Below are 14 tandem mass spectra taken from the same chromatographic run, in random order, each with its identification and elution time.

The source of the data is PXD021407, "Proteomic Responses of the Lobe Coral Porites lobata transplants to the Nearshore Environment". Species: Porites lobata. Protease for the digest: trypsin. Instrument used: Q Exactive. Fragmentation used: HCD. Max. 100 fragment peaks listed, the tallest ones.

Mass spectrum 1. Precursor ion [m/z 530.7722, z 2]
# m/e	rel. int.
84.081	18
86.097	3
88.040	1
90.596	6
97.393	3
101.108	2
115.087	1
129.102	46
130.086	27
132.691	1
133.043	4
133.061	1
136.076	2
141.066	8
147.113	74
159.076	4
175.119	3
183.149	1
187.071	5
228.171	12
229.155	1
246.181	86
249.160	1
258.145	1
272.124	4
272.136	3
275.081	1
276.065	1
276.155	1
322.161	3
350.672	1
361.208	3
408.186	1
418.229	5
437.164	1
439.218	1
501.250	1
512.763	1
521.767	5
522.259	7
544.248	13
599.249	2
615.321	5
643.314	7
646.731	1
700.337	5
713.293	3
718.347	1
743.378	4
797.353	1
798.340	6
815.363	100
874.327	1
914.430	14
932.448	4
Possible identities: {"RDGSQVGDVK": "confident"}
Matched peaks: y1 147.113, y2 246.181, y3 361.208, y4 418.229, b2 272.136, b5 544.248, b6 643.314, b6(2+) 322.161, b7 700.337, b7(2+) 350.672, b8 815.363, b8(2+) 408.186, b9 914.430, y1-H2O 129.102, y1-NH3 130.086, y2-H2O 228.171, y2-NH3 229.155, b8-H2O 797.353, b8-NH3 798.340, a6 615.321, precursor-H2O(2+) 521.767, precursor-NH3(2+) 522.259, int. VGD 272.124, immonium K-NH3 84.081, immonium D 88.040, immonium K 101.108
Eluted at 16.9 min

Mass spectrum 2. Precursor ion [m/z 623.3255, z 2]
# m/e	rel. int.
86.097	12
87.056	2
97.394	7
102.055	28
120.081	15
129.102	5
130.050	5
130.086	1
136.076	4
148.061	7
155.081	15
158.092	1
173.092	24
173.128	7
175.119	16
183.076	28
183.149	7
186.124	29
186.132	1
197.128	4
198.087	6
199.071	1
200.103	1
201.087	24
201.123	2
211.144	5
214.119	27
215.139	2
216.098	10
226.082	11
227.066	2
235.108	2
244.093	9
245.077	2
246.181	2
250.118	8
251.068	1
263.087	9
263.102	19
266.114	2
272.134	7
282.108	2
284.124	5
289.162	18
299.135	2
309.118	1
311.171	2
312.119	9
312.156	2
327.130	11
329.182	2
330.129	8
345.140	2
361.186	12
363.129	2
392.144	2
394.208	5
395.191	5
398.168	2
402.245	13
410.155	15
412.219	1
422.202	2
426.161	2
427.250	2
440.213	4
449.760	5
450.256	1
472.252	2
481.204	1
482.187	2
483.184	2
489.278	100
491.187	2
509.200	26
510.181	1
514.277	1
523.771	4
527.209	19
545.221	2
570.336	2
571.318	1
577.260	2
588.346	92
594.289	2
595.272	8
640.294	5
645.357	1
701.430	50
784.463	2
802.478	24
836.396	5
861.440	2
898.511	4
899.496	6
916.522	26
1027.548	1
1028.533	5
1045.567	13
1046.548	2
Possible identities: {"EAENTLVSINR": "confident"}
Matched peaks: y1 175.119, y2 289.162, y3 402.245, y4 489.278, y5 588.346, y6 701.430, y7 802.478, y8 916.522, y9 1045.567, b2 201.087, b3 330.129, b5 545.221, y1-NH3 158.092, y2-NH3 272.134, y4-NH3 472.252, y5-H2O 570.336, y5-NH3 571.318, y7-H2O 784.463, y8-H2O 898.511, y8-NH3 899.496, y8-H2O(2+) 449.760, y8-NH3(2+) 450.256, y9-H2O 1027.548, y9-NH3 1028.533, y9-H2O(2+) 514.277, b2-H2O 183.076, b3-H2O 312.119, b4-H2O 426.161, b5-H2O 527.209, b6-H2O 640.294, a1 102.055, a2 173.092, int. SI-CO 173.128, int. TL-H2O 197.128, int. NT-H2O 198.087, int. SI 201.123, int. TL 215.139, int. NT 216.098, int. EN-H2O 226.082, int. EN 244.093, int. NTL-H2O 311.171, int. ENT-H2O 327.130, int. NTL 329.182, int. ENT 345.140, immonium L/I 86.097, immonium N 87.056
Eluted at 42.1 min

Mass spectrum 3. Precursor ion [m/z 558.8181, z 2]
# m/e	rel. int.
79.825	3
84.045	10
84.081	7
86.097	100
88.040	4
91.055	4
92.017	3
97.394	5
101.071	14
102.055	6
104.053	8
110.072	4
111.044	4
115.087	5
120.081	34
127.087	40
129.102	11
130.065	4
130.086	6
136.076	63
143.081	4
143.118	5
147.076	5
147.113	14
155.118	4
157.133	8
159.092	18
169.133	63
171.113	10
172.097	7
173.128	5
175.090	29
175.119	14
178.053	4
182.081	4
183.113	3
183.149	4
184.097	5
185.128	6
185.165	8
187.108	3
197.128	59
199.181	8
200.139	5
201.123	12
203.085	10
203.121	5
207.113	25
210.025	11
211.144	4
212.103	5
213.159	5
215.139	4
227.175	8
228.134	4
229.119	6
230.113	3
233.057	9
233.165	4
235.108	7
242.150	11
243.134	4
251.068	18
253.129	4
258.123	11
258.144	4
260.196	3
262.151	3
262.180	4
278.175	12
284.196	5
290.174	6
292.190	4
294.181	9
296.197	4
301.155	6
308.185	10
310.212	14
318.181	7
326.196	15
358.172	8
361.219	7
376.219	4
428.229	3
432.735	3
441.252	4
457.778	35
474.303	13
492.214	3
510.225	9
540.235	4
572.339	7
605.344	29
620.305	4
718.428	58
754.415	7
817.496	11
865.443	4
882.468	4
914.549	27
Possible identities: {"AMPVIMLVSR": "confident"}
Matched peaks: y1 175.119, y2 262.151, y3 361.219, y4 474.303, y5 605.344, y6 718.428, y7 817.496, y8 914.549, y8(2+) 457.778, b2 203.085, a2 175.090, int. PVI 310.212, int. MPVI 441.252, immonium L/I 86.097, immonium M 104.053
Eluted at 69.1 min

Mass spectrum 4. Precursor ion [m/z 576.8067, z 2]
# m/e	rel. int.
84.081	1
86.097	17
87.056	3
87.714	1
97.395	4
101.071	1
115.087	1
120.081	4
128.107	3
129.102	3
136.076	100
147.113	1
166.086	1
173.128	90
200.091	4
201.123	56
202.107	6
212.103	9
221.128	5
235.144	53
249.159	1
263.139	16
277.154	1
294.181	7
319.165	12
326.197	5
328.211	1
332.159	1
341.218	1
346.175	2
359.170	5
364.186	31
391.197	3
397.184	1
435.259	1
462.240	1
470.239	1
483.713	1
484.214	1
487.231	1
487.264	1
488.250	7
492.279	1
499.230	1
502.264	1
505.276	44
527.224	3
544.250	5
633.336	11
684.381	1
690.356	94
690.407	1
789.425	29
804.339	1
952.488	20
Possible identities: {"SIYVGGAPNFK": "confident"}
Matched peaks: y1 147.113, y2 294.181, y4 505.276, y6 633.336, y7 690.356, y8 789.425, y9 952.488, b2 201.123, b3 364.186, y1-H2O 129.102, y2-NH3 277.154, y3-NH3 391.197, y4-H2O 487.264, y4-NH3 488.250, b3-H2O 346.175, b5-H2O 502.264, a2 173.128, int. PN 212.103, int. YV-CO 235.144, int. YV 263.139, int. PNF 359.170, immonium K-NH3 84.081, immonium L/I 86.097, immonium N 87.056, immonium F 120.081, immonium Y 136.076
Eluted at 49.5 min

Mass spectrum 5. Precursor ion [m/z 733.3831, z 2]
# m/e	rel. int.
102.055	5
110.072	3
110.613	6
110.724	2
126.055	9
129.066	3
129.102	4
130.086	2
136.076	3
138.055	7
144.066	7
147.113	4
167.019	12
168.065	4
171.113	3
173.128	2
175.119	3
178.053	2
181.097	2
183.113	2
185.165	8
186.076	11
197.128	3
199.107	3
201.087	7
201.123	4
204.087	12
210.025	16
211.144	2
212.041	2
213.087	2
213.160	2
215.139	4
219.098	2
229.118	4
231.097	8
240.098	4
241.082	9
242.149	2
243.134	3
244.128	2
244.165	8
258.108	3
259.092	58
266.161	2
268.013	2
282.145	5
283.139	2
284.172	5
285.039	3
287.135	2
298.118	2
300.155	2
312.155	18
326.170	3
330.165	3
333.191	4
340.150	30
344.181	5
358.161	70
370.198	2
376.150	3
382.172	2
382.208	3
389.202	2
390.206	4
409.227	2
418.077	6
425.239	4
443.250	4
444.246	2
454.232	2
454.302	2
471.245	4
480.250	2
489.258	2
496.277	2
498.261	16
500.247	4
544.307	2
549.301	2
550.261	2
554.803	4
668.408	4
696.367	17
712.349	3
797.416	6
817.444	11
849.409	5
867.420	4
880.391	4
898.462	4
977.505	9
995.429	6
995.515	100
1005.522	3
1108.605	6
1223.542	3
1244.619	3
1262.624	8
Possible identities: {"EEVIPTTPVSEHK": "confident"}
Matched peaks: y1 147.113, y2 284.172, y4 500.247, y6 696.367, y7 797.416, y8 898.462, y9 995.515, y9(2+) 498.261, y10 1108.605, y10(2+) 554.803, b2 259.092, b3 358.161, b4 471.245, y1-H2O 129.102, y1-NH3 130.086, y2-H2O 266.161, y7-H2O(2+) 390.206, y9-H2O 977.505, y9-H2O(2+) 489.258, b2-H2O 241.082, b3-H2O 340.150, a1 102.055, a2 231.097, a3 330.165, a4 443.250, int. PT-CO 171.113, int. PT-H2O 181.097, int. VI-CO 185.165, int. PV 197.128, int. PT 199.107, int. EV-CO 201.123, int. IP 211.144, int. VI 213.160, int. EV 229.118, int. PTT-H2O 282.145, int. PTT 300.155, int. PTTPV 496.277, int. PVSEH 550.261, immonium H 110.072
Eluted at 37.9 min

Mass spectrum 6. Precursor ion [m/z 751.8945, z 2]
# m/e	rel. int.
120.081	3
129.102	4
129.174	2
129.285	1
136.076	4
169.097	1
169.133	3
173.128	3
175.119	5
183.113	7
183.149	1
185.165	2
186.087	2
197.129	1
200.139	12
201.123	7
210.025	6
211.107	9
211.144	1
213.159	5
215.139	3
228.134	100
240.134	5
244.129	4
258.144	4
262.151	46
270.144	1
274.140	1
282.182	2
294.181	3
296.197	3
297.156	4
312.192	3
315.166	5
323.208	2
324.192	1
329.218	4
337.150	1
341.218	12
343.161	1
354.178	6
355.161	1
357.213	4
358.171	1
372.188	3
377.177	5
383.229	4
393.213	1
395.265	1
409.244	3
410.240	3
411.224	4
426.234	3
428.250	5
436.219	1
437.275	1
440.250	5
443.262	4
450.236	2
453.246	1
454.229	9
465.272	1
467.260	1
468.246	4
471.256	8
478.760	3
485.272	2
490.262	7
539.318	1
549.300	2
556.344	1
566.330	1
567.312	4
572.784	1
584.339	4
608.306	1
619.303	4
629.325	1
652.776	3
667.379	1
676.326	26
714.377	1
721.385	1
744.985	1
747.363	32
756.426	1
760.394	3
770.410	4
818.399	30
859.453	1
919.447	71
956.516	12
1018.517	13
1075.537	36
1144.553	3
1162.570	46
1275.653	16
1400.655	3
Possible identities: {"INLSGVTAAGELDSR": "confident"}
Matched peaks: y1 175.119, y2 262.151, y3 377.177, y4 490.262, y5 619.303, y6 676.326, y7 747.363, y8 818.399, y9 919.447, y10 1018.517, y11 1075.537, y12 1162.570, y13 1275.653, b2 228.134, b3 341.218, b4 428.250, b5 485.272, b6 584.339, b8 756.426, y12-H2O 1144.553, y12-H2O(2+) 572.784, y13-H2O(2+) 629.325, b2-NH3 211.107, b3-H2O 323.208, b3-NH3 324.192, b4-H2O 410.240, b4-NH3 411.224, b5-H2O 467.260, b5-NH3 468.246, b6-H2O 566.330, b6-NH3 567.312, b7-H2O 667.379, a2 200.139, a6 556.344, int. LS-CO 173.128, int. LS-H2O 183.113, int. LS 201.123, int. LSG-H2O 240.134, int. SGV 244.129, int. LSG 258.144, int. NLS-H2O 297.156, int. NLS 315.166, int. LSGV 357.213, int. NLSG 372.188
Eluted at 56.3 min

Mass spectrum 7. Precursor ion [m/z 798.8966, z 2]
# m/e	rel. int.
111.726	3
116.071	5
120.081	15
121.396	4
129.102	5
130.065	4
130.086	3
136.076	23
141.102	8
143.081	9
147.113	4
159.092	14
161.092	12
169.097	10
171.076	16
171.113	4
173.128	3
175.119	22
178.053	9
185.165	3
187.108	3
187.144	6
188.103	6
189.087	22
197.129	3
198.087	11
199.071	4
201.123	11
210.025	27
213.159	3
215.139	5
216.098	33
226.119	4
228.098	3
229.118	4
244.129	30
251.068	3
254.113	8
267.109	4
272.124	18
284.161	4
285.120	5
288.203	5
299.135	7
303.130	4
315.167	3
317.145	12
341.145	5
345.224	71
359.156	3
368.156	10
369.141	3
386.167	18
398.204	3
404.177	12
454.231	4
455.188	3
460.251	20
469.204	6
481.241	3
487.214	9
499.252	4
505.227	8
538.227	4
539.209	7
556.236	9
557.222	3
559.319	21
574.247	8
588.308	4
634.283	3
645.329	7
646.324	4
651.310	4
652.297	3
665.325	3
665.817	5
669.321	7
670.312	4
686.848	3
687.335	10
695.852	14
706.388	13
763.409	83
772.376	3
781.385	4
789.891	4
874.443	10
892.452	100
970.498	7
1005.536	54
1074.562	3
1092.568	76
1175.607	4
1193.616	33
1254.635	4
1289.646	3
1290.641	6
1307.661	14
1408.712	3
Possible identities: {"TSTNTSIEGFVDGLR": "confident"}
Matched peaks: y1 175.119, y2 288.203, y3 345.224, y4 460.251, y5 559.319, y6 706.388, y7 763.409, y8 892.452, y9 1005.536, y10 1092.568, y11 1193.616, y12 1307.661, y13 1408.712, b2 189.087, b4 404.177, b5 505.227, y8-H2O 874.443, y10-H2O 1074.562, y11-H2O 1175.607, y11-H2O(2+) 588.308, y12-H2O 1289.646, y12-NH3 1290.641, y12-H2O(2+) 645.329, y13-H2O(2+) 695.852, b2-H2O 171.076, b3-H2O 272.124, b4-H2O 386.167, b5-H2O 487.214, b6-H2O 574.247, b7-H2O 687.335, a2 161.092, precursor-H2O(2+) 789.891, int. GL 171.113, int. SI-CO 173.128, int. TN-CO 188.103, int. TN-H2O 198.087, int. SI 201.123, int. TN 216.098, int. STN-H2O 285.120, int. TNT-H2O 299.135, int. STN 303.130, int. TNT 317.145, immonium F 120.081
Eluted at 69.9 min

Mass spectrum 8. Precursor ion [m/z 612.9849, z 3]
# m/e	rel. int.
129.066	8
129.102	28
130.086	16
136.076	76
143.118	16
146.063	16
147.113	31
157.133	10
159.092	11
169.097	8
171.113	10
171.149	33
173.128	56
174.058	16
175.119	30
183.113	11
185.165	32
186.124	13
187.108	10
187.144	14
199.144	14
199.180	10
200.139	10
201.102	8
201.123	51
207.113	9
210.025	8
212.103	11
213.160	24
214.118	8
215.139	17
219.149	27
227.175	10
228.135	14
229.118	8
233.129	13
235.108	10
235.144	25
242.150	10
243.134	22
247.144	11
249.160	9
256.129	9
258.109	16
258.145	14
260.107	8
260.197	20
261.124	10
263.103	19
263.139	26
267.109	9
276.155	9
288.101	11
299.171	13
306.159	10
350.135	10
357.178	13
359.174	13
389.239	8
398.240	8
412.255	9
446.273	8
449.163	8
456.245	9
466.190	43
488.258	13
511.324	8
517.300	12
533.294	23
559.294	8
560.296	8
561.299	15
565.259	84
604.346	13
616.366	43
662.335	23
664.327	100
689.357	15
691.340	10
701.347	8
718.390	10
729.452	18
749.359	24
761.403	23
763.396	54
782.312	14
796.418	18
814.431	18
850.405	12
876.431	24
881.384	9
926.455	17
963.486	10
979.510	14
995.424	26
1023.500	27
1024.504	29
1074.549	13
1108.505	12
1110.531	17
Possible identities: {"IGIQVTDSPYVVVC[+57.0215]MR": "confident"}
Matched peaks: y1 175.119, y2 306.159, y3 466.190, y4 565.259, y5 664.327, y6 763.396, y7 926.455, b2 171.113, b4 412.255, b5 511.324, b8 814.431, b10 1074.549, y3-NH3 449.163, b8-H2O 796.418, a2 143.118, int. GIQ 299.171, int. VVC[+57.0215] 359.174, int. GIQV 398.240, immonium Y 136.076
Eluted at 125.0 min

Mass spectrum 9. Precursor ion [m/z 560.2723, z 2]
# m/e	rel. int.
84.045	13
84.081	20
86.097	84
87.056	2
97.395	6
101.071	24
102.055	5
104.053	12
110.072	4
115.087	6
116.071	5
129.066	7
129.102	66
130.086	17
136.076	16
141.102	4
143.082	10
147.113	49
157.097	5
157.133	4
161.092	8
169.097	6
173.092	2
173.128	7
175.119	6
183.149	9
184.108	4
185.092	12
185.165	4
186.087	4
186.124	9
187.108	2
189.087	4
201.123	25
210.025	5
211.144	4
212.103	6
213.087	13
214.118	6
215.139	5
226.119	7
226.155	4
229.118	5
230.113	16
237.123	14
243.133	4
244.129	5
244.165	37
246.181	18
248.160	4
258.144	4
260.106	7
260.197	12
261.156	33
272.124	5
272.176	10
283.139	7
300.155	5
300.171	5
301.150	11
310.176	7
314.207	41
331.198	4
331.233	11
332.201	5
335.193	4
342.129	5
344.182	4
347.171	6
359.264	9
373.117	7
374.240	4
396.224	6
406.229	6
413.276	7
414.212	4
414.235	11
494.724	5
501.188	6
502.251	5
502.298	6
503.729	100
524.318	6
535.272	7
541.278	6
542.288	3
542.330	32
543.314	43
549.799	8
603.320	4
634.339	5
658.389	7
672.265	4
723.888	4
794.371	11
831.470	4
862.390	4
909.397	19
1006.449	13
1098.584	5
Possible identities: {"IPDC[+57.0215]VEASTK": "confident"}
Matched peaks: y1 147.113, y2 248.160, y3 335.193, y4 406.229, y5 535.272, y6 634.339, y7 794.371, y8 909.397, y9 1006.449, y9(2+) 503.729, b2 211.144, y1-H2O 129.102, y1-NH3 130.086, y9-H2O(2+) 494.724, a2 183.149, int. VEA 300.155, int. PDC[+57.0215] 373.117, int. PDC[+57.0215]VEA 672.265, immonium E-H2O 84.045, immonium K-NH3 84.081, immonium L/I 86.097, immonium E 102.055
Eluted at 30.2 min

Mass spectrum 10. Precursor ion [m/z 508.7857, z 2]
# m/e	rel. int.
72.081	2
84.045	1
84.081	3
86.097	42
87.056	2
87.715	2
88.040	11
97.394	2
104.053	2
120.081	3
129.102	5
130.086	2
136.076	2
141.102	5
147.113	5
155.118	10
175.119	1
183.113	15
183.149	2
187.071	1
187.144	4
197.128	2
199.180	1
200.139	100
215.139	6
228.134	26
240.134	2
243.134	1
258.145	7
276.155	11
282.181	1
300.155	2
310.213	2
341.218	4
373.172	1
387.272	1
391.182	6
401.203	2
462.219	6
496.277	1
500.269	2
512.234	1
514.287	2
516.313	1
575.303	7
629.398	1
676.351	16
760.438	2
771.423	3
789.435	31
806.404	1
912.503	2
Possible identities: {"NILTLADEK": "confident"}
Matched peaks: y1 147.113, y2 276.155, y3 391.182, y4 462.219, y5 575.303, y6 676.351, y7 789.435, b2 228.134, b3 341.218, y1-H2O 129.102, y1-NH3 130.086, y2-H2O 258.145, y3-H2O 373.172, y7-H2O 771.423, a1 87.056, a2 200.139, precursor-NH3(2+) 500.269, int. AD 187.071, int. LT-CO 187.144, int. LT-H2O 197.128, int. LT 215.139, int. LAD 300.155, int. TLAD 401.203, immonium E-H2O 84.045, immonium K-NH3 84.081, immonium L/I 86.097, immonium D 88.040
Looks chimeric with: QEMLEIVR, 2+, precursor 509.27. Ions: y1 175.119, y3 387.272, y4 516.313, y5 629.398, y6 760.438
Eluted at 51.4 min

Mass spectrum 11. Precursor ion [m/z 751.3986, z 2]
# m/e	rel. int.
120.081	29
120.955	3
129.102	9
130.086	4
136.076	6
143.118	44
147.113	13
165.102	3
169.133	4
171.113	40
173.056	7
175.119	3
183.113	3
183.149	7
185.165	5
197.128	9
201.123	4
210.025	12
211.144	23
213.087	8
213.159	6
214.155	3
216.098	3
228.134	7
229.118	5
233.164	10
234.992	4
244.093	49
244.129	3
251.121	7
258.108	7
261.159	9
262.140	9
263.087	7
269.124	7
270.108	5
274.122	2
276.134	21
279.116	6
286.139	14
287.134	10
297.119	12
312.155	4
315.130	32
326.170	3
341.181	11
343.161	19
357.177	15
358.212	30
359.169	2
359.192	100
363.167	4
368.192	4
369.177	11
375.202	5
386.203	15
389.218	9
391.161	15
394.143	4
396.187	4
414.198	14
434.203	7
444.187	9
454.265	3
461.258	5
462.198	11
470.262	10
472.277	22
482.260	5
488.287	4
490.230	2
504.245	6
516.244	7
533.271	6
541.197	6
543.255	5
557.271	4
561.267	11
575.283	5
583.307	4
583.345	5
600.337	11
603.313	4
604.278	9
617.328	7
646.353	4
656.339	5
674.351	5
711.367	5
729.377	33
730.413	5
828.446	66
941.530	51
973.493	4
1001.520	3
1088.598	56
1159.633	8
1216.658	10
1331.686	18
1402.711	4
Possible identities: {"VADGAFIVEQLPDK": "confident"}
Matched peaks: y1 147.113, y2 262.140, y3 359.192, y4 472.277, y5 600.337, y6 729.377, y7 828.446, y8 941.530, y9 1088.598, y10 1159.633, y11 1216.658, y12 1331.686, y13 1402.711, b2 171.113, b3 286.139, b4 343.161, b5 414.198, b6 561.267, b7 674.351, y1-H2O 129.102, y1-NH3 130.086, y2-H2O 244.129, y3-H2O 341.181, y4-H2O 454.265, y5-NH3 583.307, y6-H2O 711.367, b5-H2O 396.187, b6-H2O 543.255, b7-H2O 656.339, a2 143.118, a5 386.203, a6 533.271, a7 646.353, int. DG 173.056, int. LP-CO 183.149, int. IV-CO 185.165, int. VE-CO 201.123, int. LP 211.144, int. PD 213.087, int. IV 213.159, int. VE 229.118, int. FI-CO 233.164, int. ADG 244.093, int. EQ 258.108, int. FI 261.159, int. GAF 276.134, int. ADGA 315.130, int. LPD 326.170, int. VEQ 357.177, int. GAFI 389.218, int. DGAF 391.161, int. IVEQ 470.262, immonium F 120.081
Eluted at 62.2 min

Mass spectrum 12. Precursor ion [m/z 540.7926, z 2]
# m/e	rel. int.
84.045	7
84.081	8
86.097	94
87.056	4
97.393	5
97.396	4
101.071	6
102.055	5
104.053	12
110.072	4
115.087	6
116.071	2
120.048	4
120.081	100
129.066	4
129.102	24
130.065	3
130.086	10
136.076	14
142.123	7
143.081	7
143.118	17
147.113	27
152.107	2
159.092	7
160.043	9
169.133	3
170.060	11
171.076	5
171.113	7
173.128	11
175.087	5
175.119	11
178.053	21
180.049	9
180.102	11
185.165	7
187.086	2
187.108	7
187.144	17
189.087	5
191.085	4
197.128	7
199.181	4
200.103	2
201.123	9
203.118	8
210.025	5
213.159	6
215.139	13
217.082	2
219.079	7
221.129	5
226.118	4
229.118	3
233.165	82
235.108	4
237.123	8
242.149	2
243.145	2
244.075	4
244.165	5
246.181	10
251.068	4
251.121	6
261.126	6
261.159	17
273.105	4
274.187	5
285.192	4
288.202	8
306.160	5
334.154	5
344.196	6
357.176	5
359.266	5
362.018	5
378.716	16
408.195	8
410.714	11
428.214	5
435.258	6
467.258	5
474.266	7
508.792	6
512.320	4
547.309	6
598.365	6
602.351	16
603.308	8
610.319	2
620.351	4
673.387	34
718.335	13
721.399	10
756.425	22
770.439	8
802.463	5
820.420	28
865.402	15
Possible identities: {"FLM[+15.9949]AGGELVK": "confident"}
Matched peaks: y1 147.113, y2 246.181, y3 359.266, y6 602.351, y7 673.387, y8 820.420, y8(2+) 410.714, y9(2+) 467.258, b2 261.159, b3 408.195, y1-H2O 129.102, y1-NH3 130.086, y8-CH4SO 756.425, y8-CH4SO(2+) 378.716, y9-CH4SO(2+) 435.258, b3-CH4SO 344.196, a2 233.165, precursor-CH4SO(2+) 508.792, int. AG-CO 101.071, int. AG 129.066, int. LV-CO 185.165, int. M[+15.9949]A-CO 191.085, int. LV 213.159, int. M[+15.9949]A 219.079, int. LM[+15.9949] 261.126, int. GGEL 357.176, immonium E-H2O 84.045, immonium K-NH3 84.081, immonium L/I 86.097, immonium E 102.055, immonium M 104.053, immonium F 120.081
Eluted at 48.0 min

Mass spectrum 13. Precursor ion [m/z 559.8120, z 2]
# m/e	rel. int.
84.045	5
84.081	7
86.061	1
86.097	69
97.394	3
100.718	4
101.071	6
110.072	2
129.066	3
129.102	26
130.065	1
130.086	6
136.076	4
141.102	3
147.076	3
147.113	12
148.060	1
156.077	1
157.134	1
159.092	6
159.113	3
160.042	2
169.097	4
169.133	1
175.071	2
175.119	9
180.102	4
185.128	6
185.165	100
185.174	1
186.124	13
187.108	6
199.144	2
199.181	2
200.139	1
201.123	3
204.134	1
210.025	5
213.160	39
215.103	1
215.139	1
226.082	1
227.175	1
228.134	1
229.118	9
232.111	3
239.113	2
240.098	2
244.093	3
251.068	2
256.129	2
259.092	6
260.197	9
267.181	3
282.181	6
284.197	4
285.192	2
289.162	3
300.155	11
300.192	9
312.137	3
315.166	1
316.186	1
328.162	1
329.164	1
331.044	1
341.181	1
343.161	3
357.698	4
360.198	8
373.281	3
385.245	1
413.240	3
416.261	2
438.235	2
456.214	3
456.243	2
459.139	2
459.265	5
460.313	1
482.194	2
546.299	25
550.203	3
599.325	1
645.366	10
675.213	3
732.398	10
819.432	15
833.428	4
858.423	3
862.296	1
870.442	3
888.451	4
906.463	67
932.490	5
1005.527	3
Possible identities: {"LVSSSVSVANR": "confident"}
Matched peaks: y1 175.119, y2 289.162, y3 360.198, y4 459.265, y5 546.299, y6 645.366, y7 732.398, y8 819.432, y9 906.463, y10 1005.527, b2 213.160, b3 300.192, y7-H2O(2+) 357.698, y9-H2O 888.451, b3-H2O 282.181, b5-H2O 456.243, a2 185.165, int. SS-CO 147.076, int. VS-CO 159.113, int. VS-H2O 169.097, int. SS 175.071, int. VS 187.108, immonium L/I 86.097
Eluted at 30.9 min

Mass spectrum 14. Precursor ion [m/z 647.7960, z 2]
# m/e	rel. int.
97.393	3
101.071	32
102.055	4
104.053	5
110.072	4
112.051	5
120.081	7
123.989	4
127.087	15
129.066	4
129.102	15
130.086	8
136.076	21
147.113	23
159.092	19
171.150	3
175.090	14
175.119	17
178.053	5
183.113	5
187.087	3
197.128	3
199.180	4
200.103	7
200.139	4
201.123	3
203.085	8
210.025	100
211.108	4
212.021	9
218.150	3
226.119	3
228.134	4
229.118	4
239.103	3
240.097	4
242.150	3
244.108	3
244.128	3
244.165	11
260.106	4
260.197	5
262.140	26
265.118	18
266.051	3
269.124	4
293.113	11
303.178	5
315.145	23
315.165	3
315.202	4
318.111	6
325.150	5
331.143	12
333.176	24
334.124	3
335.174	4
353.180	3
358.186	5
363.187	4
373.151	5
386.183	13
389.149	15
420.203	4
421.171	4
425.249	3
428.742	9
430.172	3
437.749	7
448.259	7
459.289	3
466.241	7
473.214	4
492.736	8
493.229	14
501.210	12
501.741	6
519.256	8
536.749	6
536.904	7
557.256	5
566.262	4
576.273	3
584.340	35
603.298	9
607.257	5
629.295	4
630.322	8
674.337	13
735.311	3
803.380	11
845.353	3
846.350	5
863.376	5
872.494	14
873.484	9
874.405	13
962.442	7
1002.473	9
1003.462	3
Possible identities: {"YEQAEAHYQR": "confident"}
Matched peaks: y1 175.119, y2 303.178, y3 466.241, y4 603.298, y5 674.337, y6 803.380, y8 1002.473, y8(2+) 501.741, y9(2+) 566.262, b2 293.113, b3 421.171, y8-H2O(2+) 492.736, y8-NH3(2+) 493.229, y9-H2O(2+) 557.256, a2 265.118, int. EAHY 501.210, immonium Q 101.071, immonium E 102.055, immonium H 110.072, immonium Y 136.076
Eluted at 21.6 min